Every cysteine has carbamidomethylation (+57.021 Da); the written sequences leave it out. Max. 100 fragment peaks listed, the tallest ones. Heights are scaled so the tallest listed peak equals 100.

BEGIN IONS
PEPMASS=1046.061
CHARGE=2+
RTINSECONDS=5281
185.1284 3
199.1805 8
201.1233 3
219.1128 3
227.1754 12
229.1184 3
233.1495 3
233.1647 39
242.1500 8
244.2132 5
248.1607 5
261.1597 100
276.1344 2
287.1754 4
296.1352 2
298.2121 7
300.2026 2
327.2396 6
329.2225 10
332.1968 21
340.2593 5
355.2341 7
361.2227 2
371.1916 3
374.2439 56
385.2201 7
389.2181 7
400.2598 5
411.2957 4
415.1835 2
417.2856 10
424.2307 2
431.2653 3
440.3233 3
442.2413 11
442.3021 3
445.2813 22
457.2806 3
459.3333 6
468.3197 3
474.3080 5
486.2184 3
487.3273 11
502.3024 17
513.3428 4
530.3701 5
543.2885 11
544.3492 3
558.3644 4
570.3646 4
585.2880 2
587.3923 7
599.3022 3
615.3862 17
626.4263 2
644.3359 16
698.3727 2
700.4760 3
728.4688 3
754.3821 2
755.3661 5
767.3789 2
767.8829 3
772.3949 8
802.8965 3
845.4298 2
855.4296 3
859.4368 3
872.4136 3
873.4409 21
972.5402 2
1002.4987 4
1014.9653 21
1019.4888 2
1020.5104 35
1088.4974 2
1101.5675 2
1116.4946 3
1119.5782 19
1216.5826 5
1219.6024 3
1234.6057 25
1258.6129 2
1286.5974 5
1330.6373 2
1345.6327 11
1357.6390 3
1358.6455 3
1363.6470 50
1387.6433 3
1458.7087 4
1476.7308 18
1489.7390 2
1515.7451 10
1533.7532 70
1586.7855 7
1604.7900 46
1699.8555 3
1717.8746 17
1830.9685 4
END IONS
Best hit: FLILAGIEDVFTQTTGHTK (very high, 99%)
Modified residues: none | Chemical formula: C96H151N23O29 | Calculated monoisotopic mass: 2090.1048 Da | Taxon: Entamoeba histolytica
Fragment annotation: 185.1284: internal LA; 199.1805: internal LI-CO; 227.1754: internal LI; 233.1647: a2; 242.1500: internal LAG; 248.1607: y2; 261.1597: b2; 296.1352: internal TGH; 298.2121: internal ILA; 340.2593: internal LIL; 355.2341: internal ILAG; 371.1916: internal AGIE; 374.2439: b3; 385.2201: y3; 411.2957: internal LILA; 415.1835: internal GIED; 424.2307: y4-H2O; 442.2413: y4; 459.3333: a4; 487.3273: b4; 530.3701: a5; 543.2885: y5; 558.3644: b5; 587.3923: a6; 615.3862: b6; 644.3359: y6; 700.4760: a7; 728.4688: b7; 754.3821: y7-H2O; 755.3661: y7-NH3; 767.3789: y14 2+; 767.8829: y14 2+ M+1; 772.3949: y7; 802.8965: y15 2+; 855.4296: y8-H2O; 859.4368: y16 2+; 873.4409: y8; 972.5402: b9; 1002.4987: y9-H2O; 1020.5104: y9; 1101.5675: y10-H2O; 1119.5782: y10; 1234.6057: y11; 1345.6327: y12-H2O; 1363.6470: y12; 1458.7087: y13-H2O; 1476.7308: y13; 1515.7451: y14-H2O; 1533.7532: y14; 1586.7855: y15-H2O; 1604.7900: y15; 1699.8555: y16-H2O; 1717.8746: y16; 1830.9685: y17

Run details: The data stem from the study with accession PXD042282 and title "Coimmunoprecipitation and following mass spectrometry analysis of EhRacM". The biological material was derived from Entamoeba histolytica HM-1:IMSS. Sample conditions: strain: HM-1:IMSS; material: trophozoites; genotype: empty vector (pEhEx-HA mock); treatment: DSP crosslinking; medium: BIS medium; extract: anti-HA co-immunoprecipitation eluate. The digestion used trypsin. Recorded on Orbitrap Fusion Lumos.